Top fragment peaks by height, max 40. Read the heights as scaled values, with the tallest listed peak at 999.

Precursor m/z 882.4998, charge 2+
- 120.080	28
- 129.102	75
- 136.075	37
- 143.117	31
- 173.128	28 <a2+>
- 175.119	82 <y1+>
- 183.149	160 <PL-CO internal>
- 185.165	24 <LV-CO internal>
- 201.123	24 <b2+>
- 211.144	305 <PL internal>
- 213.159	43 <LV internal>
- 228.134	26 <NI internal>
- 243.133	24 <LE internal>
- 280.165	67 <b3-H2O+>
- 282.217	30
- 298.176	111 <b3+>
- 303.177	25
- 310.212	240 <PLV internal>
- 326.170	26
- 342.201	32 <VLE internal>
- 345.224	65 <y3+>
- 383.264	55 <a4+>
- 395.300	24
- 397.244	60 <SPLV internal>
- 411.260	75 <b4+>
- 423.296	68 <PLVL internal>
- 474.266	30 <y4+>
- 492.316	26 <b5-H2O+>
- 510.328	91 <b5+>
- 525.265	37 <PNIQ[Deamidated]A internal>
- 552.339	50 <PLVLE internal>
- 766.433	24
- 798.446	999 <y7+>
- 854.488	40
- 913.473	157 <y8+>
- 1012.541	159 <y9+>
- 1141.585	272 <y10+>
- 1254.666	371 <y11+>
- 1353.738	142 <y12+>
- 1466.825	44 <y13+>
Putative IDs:
- LSPLVLEVDPNIQ[Deamidated]AVR [fairly confident, 95%]
Modified residues: deamidation on Q13
Elemental formula: C79H134N20O25
Share of listed intensity explained: 92%
Protein's organism: Homo sapiens
Neutral mass: 1762.985 Da
Order taken from the database: L1-S2, P10-I12, A14-V15

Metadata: Source species: Homo sapiens. Sample conditions: clinical group: histologically normal; time: fetal; material: ovary; extract: basic reversed-phase peptide fractionation; method: basic reversed-phase fractionation, LTQ Orbitrap Elite; fraction: 20. MS/MS fragmentation: HCD.